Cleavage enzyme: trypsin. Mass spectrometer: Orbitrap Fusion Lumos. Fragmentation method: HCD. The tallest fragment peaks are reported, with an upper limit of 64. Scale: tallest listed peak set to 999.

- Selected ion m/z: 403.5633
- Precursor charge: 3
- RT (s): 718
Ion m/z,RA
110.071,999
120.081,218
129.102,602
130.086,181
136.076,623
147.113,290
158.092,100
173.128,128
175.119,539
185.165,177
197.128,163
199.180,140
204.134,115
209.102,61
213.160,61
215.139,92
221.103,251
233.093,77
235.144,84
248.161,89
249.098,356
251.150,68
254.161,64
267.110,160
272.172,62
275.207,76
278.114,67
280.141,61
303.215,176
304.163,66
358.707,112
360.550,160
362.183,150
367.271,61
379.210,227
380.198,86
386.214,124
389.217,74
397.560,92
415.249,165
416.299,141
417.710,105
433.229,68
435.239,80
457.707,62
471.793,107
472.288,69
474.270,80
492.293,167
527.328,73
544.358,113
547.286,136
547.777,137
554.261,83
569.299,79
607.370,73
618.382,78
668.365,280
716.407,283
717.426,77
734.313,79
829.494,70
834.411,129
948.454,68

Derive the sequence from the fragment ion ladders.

The neutral mass of the precursor (m/z 403.5633, 3+) is 1207.668 Da.

y series, read from the C-terminus, starting from water plus a proton (19.018):
y1 175.119: +156.101 = R
y2 303.215: +128.096 = K
y3 416.299: +113.084 = L/I
y4 544.358: +128.059 = Q
y5 716.407: +172.049 = D(+57.02)
y6 829.494: +113.087 = L/I
Gap from the last y ion to MH+: 379.18 = an unresolved gap

b ions: N-terminus first, starting mass one proton (1.007):
b2 267.110: +266.103 = a gap, perhaps E + H
b3 380.198: +113.088 = L/I

These steps get as far as [gap 266.103]LLD[Carbamidomethyl]QLKR, leaving the gaps open. L stands for leucine or isoleucine, which have the same mass.

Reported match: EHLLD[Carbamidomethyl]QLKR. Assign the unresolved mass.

266.103: EH, 266.102 by calculation
Calculated mass 1207.667 Da; observed 1207.668 Da.

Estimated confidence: strong
Annotation:
  110.07 imm(H)
  158.09 y1-NH3
  175.12 y1
  249.10 b2-H2O
  267.11 b2
  303.22 y2
  358.71 y5++
  360.55 y8+++
  362.18 b3-H2O
  380.20 b3
  397.56 precursor-H2O+++
  415.25 y6++
  416.30 y3
  471.79 y7++
  527.33 y4-NH3
  544.36 y4
  716.41 y5
  829.49 y6